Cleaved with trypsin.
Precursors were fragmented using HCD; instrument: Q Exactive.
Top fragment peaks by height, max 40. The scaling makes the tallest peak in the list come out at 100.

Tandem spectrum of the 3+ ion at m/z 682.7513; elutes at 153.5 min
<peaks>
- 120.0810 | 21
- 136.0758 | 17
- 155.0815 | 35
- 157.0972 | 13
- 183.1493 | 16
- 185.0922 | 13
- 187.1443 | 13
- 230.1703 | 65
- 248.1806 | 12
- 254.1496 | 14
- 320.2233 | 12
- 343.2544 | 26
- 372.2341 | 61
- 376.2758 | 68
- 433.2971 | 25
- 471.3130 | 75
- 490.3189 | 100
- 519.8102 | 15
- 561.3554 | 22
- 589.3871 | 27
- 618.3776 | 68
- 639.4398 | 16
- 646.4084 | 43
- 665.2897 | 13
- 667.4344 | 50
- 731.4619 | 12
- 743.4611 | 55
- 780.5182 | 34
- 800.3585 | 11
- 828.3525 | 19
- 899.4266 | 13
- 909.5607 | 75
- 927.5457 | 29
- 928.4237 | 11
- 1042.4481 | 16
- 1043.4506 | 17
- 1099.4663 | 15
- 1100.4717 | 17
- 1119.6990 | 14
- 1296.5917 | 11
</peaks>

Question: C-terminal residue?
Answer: K, lysine.

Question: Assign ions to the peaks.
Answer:
* 376.28 = y(1)+ +K(tmt)
* 433.30 = y(2)+ +G
* 490.32 = y(3)+ +G
* 589.39 = y(4)+ +V
* 646.41 = y(5)+ +G
* 743.46 = y(6)+ +P
* 372.23 = y(6)++
* 927.55 = y(8)+ +PS
* 343.25 = b(1)+ +(tmt)-L
* 471.31 = b(2)+ +Q
* 667.43 = b(4)+ +PV
* 780.52 = b(5)+ +L
* 909.56 = b(6)+ +Q(deam)
* 1119.70 = b(8)+ +PL
* 639.44 = a(4)+
* 155.08 = internal-PG
* 157.10 = internal-GV
* 185.09 = internal-PS
* 254.15 = internal-PGV
* 230.17 = cleaved tag

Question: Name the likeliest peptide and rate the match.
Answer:
1. (tmt)-LQPVLQ(deam)PLPSPGVGGK(tmt) | 0.99

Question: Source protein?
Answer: Collagen alpha-3(VI) chain (COL6A3, P12111), residues 1216 to 1231.